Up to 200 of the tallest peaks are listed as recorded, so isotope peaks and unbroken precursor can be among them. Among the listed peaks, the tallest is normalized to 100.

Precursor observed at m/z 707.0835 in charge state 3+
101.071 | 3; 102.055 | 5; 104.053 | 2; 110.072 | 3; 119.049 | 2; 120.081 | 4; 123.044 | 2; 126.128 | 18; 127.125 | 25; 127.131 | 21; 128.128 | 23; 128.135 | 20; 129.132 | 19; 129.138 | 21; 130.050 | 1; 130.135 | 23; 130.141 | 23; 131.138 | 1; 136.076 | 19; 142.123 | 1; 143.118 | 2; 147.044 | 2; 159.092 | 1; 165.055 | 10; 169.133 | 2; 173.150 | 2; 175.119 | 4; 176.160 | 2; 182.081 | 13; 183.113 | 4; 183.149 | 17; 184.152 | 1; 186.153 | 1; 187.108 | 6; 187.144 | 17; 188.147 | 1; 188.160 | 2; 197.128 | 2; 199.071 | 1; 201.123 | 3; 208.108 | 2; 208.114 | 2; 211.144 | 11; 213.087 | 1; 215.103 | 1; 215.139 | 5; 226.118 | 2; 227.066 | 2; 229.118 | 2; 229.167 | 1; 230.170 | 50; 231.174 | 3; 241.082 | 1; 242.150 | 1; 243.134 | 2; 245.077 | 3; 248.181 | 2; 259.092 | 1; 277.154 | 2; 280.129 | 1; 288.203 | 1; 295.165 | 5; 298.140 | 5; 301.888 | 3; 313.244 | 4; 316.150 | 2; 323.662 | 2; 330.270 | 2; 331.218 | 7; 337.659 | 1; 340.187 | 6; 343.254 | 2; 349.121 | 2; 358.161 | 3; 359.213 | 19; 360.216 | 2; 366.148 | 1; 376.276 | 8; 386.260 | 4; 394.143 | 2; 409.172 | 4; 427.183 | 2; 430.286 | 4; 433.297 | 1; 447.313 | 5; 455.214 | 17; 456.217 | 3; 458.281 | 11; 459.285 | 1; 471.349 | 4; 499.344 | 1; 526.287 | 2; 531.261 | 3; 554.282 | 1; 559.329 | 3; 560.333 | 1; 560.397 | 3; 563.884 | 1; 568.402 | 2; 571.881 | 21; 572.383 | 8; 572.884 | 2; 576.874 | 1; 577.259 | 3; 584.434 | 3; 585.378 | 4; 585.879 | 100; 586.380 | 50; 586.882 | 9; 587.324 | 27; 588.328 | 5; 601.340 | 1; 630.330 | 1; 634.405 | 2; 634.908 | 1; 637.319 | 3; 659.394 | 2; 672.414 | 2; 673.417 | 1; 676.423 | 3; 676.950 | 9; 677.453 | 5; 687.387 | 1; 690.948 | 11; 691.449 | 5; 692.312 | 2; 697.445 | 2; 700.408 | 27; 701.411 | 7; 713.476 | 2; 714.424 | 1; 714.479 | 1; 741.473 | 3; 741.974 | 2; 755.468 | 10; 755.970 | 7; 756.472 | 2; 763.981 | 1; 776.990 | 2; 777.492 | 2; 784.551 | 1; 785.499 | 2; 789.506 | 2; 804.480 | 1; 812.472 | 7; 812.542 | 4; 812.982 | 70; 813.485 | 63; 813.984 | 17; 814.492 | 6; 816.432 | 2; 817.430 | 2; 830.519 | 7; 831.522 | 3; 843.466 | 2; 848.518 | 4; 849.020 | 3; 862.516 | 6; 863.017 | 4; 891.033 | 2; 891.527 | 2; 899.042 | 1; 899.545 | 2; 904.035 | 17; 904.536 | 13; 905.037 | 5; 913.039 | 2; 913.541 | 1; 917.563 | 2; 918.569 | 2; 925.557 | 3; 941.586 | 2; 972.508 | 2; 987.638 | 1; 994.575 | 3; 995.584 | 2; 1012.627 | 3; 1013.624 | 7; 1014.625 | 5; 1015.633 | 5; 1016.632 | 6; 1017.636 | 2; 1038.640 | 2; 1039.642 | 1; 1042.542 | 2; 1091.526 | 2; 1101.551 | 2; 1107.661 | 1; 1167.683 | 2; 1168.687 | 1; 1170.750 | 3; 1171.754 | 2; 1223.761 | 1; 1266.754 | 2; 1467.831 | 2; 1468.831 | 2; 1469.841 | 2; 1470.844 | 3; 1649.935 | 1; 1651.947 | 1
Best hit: [TMT6plex]-EVELLK[TMT6plex]PIEDVTIY (99%)
Elemental formula: C93[13C]8H165N17[15N]2O29
Calculated mass: 2118.2230 Da
Precursor error: +2.7 ppm
Matched intensity: 75%
Bonds covered: 12 of 13
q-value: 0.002
Measured neutral mass: 2118.229 Da
Peptide ends: one end was not made by the enzyme
What each peak is: 182.08 [y1], 295.17 [y2], 359.21 [b1], 458.28 [b2], 587.32 [b3], 700.41 [b4], 1170.75 [b6], 585.88 [b6++], 634.41 [b7++], 690.95 [b8++], 755.47 [b9++], 812.98 [b10++], 862.52 [b11++], 913.04 [b12++], 277.15 [y2-H2O], 576.87 [b6-H2O++], 904.04 [b12-H2O++], 331.22 [a1], 430.29 [a2], 559.33 [a3], 672.41 [a4], 183.11 [int(VT-H2O)], 183.15 [int(PI-CO)], 187.11 [int(DV-CO)], 187.14 [int(TI-CO)], 197.13 [int(TI-H2O)], 201.12 [int(VT)], 211.14 [int(PI)], 215.10 [int(DV)], 215.14 [int(TI)], 227.07 [int(ED-H2O)], 229.12 [int(VE)], 243.13 [int(EL)], 245.08 [int(ED)], 298.14 [int(DVT-H2O)], 316.15 [int(DVT)], 340.19 [int(PIE)], 358.16 [int(IED)], 455.21 [int(PIED)], 471.35 [int(LK[TMT6plex])], 554.28 [int(PIEDV)], 568.40 [int(LK[TMT6plex]P)], 584.43 [int(LLK[TMT6plex])], 697.45 [int(K[TMT6plex]PIE)], 713.48 [int(ELLK[TMT6plex])], 102.06 [immonium E], 136.08 [immonium Y], 230.17 [cleaved tag], 126.13 [tag reporter], 127.13 [tag reporter], 127.13 [tag reporter], 128.13 [tag reporter], 128.14 [tag reporter], 129.13 [tag reporter], 129.14 [tag reporter], 130.14 [tag reporter], 130.14 [tag reporter], 131.14 [tag reporter], 184.15 [int(PI-CO) iso1], 188.15 [int(TI-CO) iso1], 231.17 [cleaved tag iso1], 360.22 [b1 iso1], 456.22 [int(PIED) iso1], 459.29 [b2 iso1], 560.33 [a3 iso1], 586.38 [b6++ iso1], 586.88 [b6++ iso2], 588.33 [b3 iso1], 634.91 [b7++ iso1], 673.42 [a4 iso1], 691.45 [b8++ iso1], 701.41 [b4 iso1], 714.48 [int(ELLK[TMT6plex]) iso1], 755.97 [b9++ iso1], 756.47 [b9++ iso2], 813.49 [b10++ iso1], 813.98 [b10++ iso2], 814.49 [b10++ iso3], 863.02 [b11++ iso1], 904.54 [b12-H2O++ iso1], 905.04 [b12-H2O++ iso2], 913.54 [b12++ iso1], 1171.75 [b6 iso1]

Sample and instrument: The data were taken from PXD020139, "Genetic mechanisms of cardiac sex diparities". The analysed material came from Mus musculus. The sample: material: heart; mixed conditions: sexes and strains or genotypes in one TMT set; fraction: 3. Cleavage enzyme: trypsin. The fragmentation method was HCD, and the measurements were made on Q Exactive HF.